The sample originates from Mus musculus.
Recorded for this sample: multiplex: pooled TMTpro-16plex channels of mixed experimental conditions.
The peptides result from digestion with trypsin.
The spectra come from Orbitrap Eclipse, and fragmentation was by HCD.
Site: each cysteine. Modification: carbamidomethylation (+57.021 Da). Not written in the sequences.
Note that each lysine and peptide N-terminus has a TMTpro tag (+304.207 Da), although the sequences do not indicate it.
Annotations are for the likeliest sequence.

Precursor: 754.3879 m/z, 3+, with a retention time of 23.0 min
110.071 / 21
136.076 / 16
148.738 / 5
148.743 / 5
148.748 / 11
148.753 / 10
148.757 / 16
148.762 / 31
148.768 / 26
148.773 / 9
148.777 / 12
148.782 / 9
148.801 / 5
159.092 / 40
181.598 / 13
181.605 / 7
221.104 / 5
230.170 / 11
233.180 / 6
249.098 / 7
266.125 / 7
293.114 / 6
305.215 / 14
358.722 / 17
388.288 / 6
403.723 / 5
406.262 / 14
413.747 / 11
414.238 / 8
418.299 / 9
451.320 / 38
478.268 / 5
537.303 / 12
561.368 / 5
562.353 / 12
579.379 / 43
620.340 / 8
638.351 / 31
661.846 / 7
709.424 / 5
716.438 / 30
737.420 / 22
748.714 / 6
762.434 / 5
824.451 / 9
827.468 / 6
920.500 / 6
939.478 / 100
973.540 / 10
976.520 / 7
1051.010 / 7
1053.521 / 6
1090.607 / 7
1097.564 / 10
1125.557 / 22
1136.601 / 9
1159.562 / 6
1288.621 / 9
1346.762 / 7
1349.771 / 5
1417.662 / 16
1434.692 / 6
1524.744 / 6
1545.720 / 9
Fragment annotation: imm. H (110.071), imm. Y (136.076), imm. W (159.092), int(QH) (266.125), int(YE) (293.114), intact tag (305.215), y3²⁺ (358.722), b1 (406.262), y4-NH3²⁺ (414.238), y1 (451.320), y5-H2O²⁺ (478.268), b2 (537.303), y2-H2O (561.368), y2-NH3 (562.353), y2 (579.379), b3-H2O (620.340), b3 (638.351), y7²⁺ (661.846), a4 (709.424), y3 (716.438), b4 (737.420), parent-NH3³⁺ (748.714), b5 (824.451), y4-NH3 (827.468), b6 (939.478), y5 (973.540), a7 (1097.564), b7 (1125.557), y6 (1136.601), b8 (1288.621), b9 (1417.662), y9 (1524.744), b10 (1545.720)
ID: TMTVSDWYEQHQK - high, 99%
Theoretical neutral mass: 2260.1443 Da; Matched intensity: 67%; Cleavages seen: 12 of 12; Protein match: Immunoglobulin-binding protein 1 (Igbp1, Q61249); Residues: 265-277; Species: Mus musculus; Neutral mass: 2260.142 Da; Peptide ends: one end was not made by the enzyme; Residues the ladder does not order: none